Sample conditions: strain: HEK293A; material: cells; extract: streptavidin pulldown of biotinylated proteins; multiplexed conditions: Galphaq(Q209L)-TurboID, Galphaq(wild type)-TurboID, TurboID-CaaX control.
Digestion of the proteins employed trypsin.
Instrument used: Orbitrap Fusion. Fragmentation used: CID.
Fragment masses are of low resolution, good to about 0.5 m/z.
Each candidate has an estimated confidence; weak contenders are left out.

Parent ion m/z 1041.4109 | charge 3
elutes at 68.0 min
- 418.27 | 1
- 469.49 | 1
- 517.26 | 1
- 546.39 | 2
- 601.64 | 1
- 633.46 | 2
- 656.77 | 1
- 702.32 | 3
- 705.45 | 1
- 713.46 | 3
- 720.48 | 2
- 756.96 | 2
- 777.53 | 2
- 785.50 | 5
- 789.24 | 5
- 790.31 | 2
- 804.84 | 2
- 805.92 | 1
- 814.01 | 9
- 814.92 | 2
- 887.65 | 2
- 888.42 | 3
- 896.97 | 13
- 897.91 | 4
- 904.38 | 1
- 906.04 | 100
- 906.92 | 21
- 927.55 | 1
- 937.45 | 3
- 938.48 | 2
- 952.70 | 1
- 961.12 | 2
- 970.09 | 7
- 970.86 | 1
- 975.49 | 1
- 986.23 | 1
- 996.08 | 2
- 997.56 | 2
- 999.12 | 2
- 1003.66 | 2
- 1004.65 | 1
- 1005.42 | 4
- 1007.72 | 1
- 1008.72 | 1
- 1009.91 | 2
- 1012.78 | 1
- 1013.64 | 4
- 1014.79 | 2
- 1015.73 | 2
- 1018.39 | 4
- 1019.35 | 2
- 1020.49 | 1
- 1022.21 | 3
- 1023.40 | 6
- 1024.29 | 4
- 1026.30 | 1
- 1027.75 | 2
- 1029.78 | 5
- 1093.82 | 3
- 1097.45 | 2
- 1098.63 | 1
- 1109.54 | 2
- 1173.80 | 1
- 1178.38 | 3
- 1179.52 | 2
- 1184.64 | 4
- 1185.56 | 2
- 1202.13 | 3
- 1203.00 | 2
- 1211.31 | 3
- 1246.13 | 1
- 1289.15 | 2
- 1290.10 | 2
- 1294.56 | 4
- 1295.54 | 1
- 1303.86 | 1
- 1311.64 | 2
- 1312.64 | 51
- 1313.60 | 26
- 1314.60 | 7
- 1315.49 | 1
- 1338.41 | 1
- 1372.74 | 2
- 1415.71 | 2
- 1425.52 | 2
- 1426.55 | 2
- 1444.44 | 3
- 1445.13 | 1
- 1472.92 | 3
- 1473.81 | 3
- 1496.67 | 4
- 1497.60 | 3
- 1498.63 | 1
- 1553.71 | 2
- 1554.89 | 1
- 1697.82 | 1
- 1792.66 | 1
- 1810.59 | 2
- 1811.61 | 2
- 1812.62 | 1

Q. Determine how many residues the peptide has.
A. Residue count: 28.

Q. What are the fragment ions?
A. 789.24: y8+, 1018.39: y11+ +GGD, 1178.38: y12+ +C(cam), 713.46: y14++ +SC(cam), 785.50: y16++ +GS, 814.01: y17++ +G, 1810.59: y19+ +PS, 906.04: y19++, 970.09: y20++ +Q, 1013.64: y21++ +S, 546.39: b2+ +(tmtpro)-LQ, 633.46: b3+ +S, 777.53: b5+ +SG, 937.45: b6+ +C(cam), 1097.45: b7+ +C(cam), 1184.64: b8+ +S, 1312.64: b9+ +Q, 1496.67: b11+ +PS, 896.97: y19-H2O++, 790.31: y8+ M+1, 938.48: b6+ M+1, 1019.35: y11+ M+1, 1098.63: b7+ M+1, 1179.52: y12+ M+1, 1185.56: b8+ M+1, 1313.60: b9+ M+1, 1497.60: b11+ M+1, 1811.61: y19+ M+1

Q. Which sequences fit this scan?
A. (tmtpro)-LQSSGC(cam)C(cam)SQPSGGSSC(cam)C(cam)GGDSGQHSGGC(cam)
Probability correct: 99%
Competing matches: none found

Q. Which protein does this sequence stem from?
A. Late cornified envelope protein 1A (LCE1A, Q5T7P2), residues 82 to 109.

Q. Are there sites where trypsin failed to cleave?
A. No missed sites.

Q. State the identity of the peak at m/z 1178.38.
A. m/z 1178.38 corresponds to y12+, i.e. the last 12 residues (CGGDSGQHSGGC), charge 1+.

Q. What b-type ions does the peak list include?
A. b2, b3, b5, b6, b7, b8, b9 and b11.